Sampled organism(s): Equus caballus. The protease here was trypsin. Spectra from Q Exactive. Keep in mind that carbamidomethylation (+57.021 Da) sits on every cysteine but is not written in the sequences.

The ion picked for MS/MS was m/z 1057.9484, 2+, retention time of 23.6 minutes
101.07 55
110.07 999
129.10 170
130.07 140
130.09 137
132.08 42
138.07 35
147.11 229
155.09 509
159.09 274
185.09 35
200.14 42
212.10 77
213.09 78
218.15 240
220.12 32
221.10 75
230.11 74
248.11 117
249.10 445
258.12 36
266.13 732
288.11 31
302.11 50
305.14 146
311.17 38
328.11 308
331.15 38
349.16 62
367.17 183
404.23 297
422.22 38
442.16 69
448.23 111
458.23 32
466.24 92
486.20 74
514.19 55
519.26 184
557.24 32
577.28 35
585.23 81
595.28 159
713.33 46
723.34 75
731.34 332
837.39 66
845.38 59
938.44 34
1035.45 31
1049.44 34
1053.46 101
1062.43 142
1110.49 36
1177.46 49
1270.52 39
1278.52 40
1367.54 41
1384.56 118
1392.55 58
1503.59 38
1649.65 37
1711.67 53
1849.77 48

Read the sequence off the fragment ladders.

The precursor is at m/z 1057.9484, its charge is 2+, and its neutral mass is 2113.882 Da.

The y ladder begins at 19.018 (water plus a proton) and is read from the C-terminus:
y1 147.11: +128.09 = K
y2 218.15: +71.04 = A
y3 404.23: +186.08 = W
y4 519.26: +115.03 = D
y6 731.34: +212.08 = a gap, perhaps D + P
y7 845.38: +114.04 = N
y9 1062.43: +217.05 = a gap, perhaps C(+57.02) + G
y10 1177.46: +115.03 = D
y11 1278.52: +101.06 = T
y12 1392.55: +114.03 = N
y14 1649.65: +257.10 = a gap, perhaps A + W, or C(+57.02) + P, or E + Q
y16 1849.77: +200.12 = a gap, perhaps L/I + S, or T + V
The last y ion falls 265.12 short of MH+, which corresponds to a gap, perhaps H + Q

With a proton (1.007) as the starting point, the b ladder from the N-terminus reads:
b2 266.13: +265.12 = a gap, perhaps H + Q
b3 367.17: +101.04 = T
b4 466.24: +99.07 = V
b5 595.28: +129.04 = E
b6 723.34: +128.06 = Q
b7 837.39: +114.05 = N
b8 938.44: +101.05 = T
b9 1053.46: +115.02 = D
b10 1110.49: +57.03 = G
b11 1270.52: +160.03 = C(+57.02)
b12 1384.56: +114.04 = N
b 1711.67: +327.11 = unidentified residues
Final b -> MH+ less water: 385.21 = unidentified residues

Reading, N- to C-terminus: <gap 265.12>TVEQNTDGCN<gap 212.08>DWAK (unresolved stretches are given as masses).

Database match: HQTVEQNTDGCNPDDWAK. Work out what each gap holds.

The gap of 265.12 is HQ, calculated 265.117.
The gap of 212.08 is PD, calculated 212.080.
Total: 2113.876 Da calculated, 2113.882 Da from the precursor.

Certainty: 99%
Interpreted peaks: Imm-H (110.07), b2 (266.13), b2-NH3 (249.10), y6 (731.34), internal PDD (328.11), y3 (404.23), Imm-W (159.09), y2 (218.15), y1 (147.11), y4 (519.26), b3 (367.17), y1-H2O (129.10), b5 (595.28), y9 (1062.43), y1-NH3 (130.09), b12 (1384.56), b2-H2O (248.11), b4-H2O (448.23), b9 (1053.46), b4 (466.24), internal PDDWA (585.23), internal PD (213.09), internal NP (212.10), b6 (723.34), internal QT (230.11), internal NPDD (442.16), b7 (837.39), b3-H2O (349.16), y7 (845.38), y12 (1392.55), internal PDDW (514.19), Imm-Q (101.07), b15 (1711.67), internal DW (302.11), y10 (1177.46), y16 (1849.77), y6-H2O (713.33), y2-H2O (200.14), b12-NH3 (1367.54), y11 (1278.52), b11 (1270.52), y13-NH3 (1503.59), y14 (1649.65), internal WA (258.12), b10 (1110.49), internal PD-CO (185.09), b5-H2O (577.28), p-NH3^2 (1049.44), b8 (938.44), internal QTVE (458.23), b9-H2O (1035.45)